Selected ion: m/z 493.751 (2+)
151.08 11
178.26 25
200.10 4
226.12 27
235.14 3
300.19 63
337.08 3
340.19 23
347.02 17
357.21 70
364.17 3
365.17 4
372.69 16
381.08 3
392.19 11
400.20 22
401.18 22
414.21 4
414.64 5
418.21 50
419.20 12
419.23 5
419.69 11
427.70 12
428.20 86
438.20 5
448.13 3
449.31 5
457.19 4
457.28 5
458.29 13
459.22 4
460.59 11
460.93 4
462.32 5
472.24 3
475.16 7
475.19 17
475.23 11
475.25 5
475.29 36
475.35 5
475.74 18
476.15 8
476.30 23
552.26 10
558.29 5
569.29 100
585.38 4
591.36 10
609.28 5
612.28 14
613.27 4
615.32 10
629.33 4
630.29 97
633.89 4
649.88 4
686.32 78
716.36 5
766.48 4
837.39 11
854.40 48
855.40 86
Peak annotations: 200.10 b2, 226.12 int(PQ), 340.19 y3-NH3, 357.21 y3, 400.20 b4-H2O, 401.18 b4-NH3, 418.21 b4, 438.20 int(PDPQ), 472.24 y4, 552.26 y5-NH3, 569.29 y5, 612.28 b6-H2O, 630.29 b6, 716.36 y6, 837.39 b8-H2O, 855.40 b8
Top candidate: QAAFPDPQL
Chance of being right: 99%
PTMs: none; Elemental formula: C45H67N11O14; Monoisotopic mass: 985.4869 Da; Explained intensity: 46%; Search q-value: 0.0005; Protein: Cilia- and flagella-associated protein 161 (CFAP161, Q6P656); Position in protein: 194-202; Organism: Homo sapiens; Order not shown by the fragments: Q1-A2, P7-Q8

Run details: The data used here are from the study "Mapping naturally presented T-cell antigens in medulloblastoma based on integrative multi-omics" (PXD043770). The sample was prepared from Homo sapiens. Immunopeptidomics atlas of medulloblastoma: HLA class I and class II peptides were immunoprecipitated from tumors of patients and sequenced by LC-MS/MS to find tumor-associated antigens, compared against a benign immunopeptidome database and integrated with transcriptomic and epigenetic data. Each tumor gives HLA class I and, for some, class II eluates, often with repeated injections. Prep note: protease digestion skipped. Run on Orbitrap Fusion Lumos, fragmented with CID.